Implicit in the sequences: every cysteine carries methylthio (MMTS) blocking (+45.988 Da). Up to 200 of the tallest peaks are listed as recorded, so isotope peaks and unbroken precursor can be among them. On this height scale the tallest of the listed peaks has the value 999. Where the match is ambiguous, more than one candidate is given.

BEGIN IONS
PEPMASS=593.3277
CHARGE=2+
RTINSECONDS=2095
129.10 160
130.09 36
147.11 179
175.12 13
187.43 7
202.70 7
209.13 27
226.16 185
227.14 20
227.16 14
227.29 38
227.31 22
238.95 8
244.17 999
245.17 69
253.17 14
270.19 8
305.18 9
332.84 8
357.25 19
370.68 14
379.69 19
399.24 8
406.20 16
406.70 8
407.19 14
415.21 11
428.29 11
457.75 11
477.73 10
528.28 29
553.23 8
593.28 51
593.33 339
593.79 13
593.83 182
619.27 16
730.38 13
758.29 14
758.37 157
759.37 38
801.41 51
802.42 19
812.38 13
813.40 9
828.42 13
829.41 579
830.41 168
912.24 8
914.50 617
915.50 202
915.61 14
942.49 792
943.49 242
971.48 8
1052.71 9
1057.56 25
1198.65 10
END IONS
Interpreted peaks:
- 147.11: y1
- 244.17: y2
- 357.25: y3
- 428.29: y4
- 270.19: b2
- 399.24: b3
- 528.28: b4
- 758.37: b6
- 379.69: b6^2
- 829.41: b7
- 415.21: b7^2
- 942.49: b8
- 129.10: y1-18
- 130.09: y1-17
- 226.16: y2-18
- 227.14: y2-17
- 253.17: b2-17
- 370.68: b6-18^2
- 812.38: b7-17
- 406.20: b7-18^2
- 730.38: a6
- 801.41: a7
- 914.50: a8
- 593.33: parent^2
- 227.16: y2-18 isotope
- 245.17: y2 isotope
- 406.70: b7-18^2 isotope
- 593.83: parent^2 isotope
- 759.37: b6 isotope
- 802.42: a7 isotope
- 830.41: b7 isotope
- 915.50: a8 isotope
- 943.49: b8 isotope
Proposed peptide: LREETEAIPK, 99%
Modified residues: none | Chemical formula: C51H88N14O18 | Monoisotopic mass: 1184.6401 Da | Intensity explained: 93% | Cleavages seen: 7 of 9 | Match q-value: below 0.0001 | Observed mass: 1184.641 Da | Residues whose order the peaks leave open: L1-R2, T5-E6

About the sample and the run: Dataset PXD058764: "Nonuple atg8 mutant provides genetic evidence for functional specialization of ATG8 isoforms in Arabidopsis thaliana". The sample derives from Arabidopsis thaliana. The sample: strain: Col-0; material: seedlings, 7-day-old; extract: streptavidin pull-down of biotinylated proteins, on-bead trypsin digest. Enzyme: trypsin. Fragmentation was carried out by HCD, with Orbitrap Exploris 480 as the instrument.